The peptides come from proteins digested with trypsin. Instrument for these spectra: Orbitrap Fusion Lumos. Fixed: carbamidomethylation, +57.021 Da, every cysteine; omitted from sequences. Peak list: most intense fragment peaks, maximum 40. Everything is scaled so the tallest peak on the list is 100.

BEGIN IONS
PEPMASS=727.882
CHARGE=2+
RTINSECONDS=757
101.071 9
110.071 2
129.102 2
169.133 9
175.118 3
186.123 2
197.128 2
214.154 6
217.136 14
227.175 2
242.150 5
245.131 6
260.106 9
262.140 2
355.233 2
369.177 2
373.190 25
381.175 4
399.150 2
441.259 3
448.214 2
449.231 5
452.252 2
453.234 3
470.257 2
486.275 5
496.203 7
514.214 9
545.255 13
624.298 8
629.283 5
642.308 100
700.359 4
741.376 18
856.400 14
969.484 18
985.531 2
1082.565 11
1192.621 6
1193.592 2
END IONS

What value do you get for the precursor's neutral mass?
In daltons, 1453.749, from (m/z − 1.00728) × 2.

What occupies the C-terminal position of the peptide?
Lysine (K)

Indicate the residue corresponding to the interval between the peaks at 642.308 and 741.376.
They sit 99.068 apart, and that matches valine (V) (residue mass 99.068).

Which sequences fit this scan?
IMQLLDVPPGEDK, 0.99

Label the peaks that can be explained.
m/z 101.071: imm Q
m/z 129.102: y1-H2O
m/z 169.133: internal VP-CO
m/z 197.128: internal VP
m/z 214.154: internal QL-CO
m/z 217.136: a2
m/z 227.175: internal LL
m/z 242.150: internal QL
m/z 245.131: b2
m/z 260.106: internal MQ
m/z 262.140: y2
m/z 355.233: internal QLL
m/z 373.190: b3
m/z 381.175: internal PPGE
m/z 399.150: internal PGED
m/z 470.257: internal QLLD
m/z 486.275: b4
m/z 496.203: internal PPGED
m/z 545.255: y5
m/z 624.298: y6-H2O
m/z 642.308: y6
m/z 741.376: y7
m/z 856.400: y8
m/z 969.484: y9
m/z 1082.565: y10
m/z 1192.621: y11-H2O
m/z 1193.592: y11-NH3

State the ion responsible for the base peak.
The annotation at m/z 642.308 is y6, which stands for the last 6 residues (PPGEDK), charge 1+.

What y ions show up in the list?
y2, y5, y6, y7, y8, y9 and y10.

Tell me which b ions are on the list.
b2, b3 and b4.